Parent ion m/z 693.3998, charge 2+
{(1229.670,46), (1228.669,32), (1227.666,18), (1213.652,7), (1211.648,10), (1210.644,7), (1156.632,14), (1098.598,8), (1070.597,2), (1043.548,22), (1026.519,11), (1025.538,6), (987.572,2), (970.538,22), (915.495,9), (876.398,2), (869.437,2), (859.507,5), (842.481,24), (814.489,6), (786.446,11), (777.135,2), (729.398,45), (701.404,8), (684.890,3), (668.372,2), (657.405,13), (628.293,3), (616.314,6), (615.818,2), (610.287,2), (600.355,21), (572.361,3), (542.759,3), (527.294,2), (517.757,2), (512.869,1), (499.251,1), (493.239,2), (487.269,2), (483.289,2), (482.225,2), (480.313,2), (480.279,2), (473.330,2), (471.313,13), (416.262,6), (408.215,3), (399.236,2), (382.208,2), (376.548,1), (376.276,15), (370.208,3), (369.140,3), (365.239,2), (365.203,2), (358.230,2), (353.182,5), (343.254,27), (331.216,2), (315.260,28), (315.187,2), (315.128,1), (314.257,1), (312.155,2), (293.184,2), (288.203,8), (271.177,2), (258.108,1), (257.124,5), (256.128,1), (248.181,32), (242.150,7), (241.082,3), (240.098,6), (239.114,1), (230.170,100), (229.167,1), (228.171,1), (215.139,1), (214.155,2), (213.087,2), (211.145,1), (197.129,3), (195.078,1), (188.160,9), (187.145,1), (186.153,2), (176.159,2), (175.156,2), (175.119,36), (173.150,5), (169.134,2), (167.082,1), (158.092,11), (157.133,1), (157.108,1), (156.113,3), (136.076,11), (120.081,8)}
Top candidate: (+229.16)-IQEELQQLR
Reliability: near certain
Other possibilities: none in contention
Mods: a TMT 6/10/11-plex tag on the N-terminus
Error: -1.9 ppm
Cleavages seen: 8 of 8
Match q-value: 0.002
Protein's organism: Homo sapiens
Measured neutral mass: 1384.785 Da
Peptide ends: one end was not made by the enzyme
Order not fixed by the main ion series: none
Fragment annotation: intact tag 230.170, b(4) 729.398, y(1) 175.119, a(1) 315.260, b(1) 343.254, b(5) 842.481, y(8) 1043.548, b(6) 970.538, b(3) 600.355, y(5) 657.405, b(2) 471.313, y(1)-NH3 158.092, y(8)-NH3 1026.519, y(6) 786.446, y(7) 915.495, b(7) 1098.598, y(2) 288.203, a(4) 701.404, internal-LQ 242.150, y(8)-H2O 1025.538, a(5) 814.489, internal-QE-H2O 240.098, y(3) 416.262, internal-QQ 257.124, a(3) 572.361, precursor-NH3++ 684.890, internal-LQQ 370.208, y(2)-NH3 271.177, a(7) 1070.597, y(4)-NH3 527.294, internal-LQQL 483.289, y(3)-NH3 399.236, internal-LQ-CO 214.155, y(1)-H2O 157.108, internal-ELQQ 499.251, internal-QE 258.108

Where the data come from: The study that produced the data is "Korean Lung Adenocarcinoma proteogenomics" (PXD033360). organism=Homo sapiens. Recorded for this sample: material: lung tissue; clinical group: never-smoker lung adenocarcinoma without EGFR or ALK alteration; extract: tryptic peptides, high-pH reversed-phase fraction, global proteome; fraction: 4. The enzyme used for digestion was trypsin. The peptide ions were fragmented by HCD; the mass spectrometer was Q Exactive.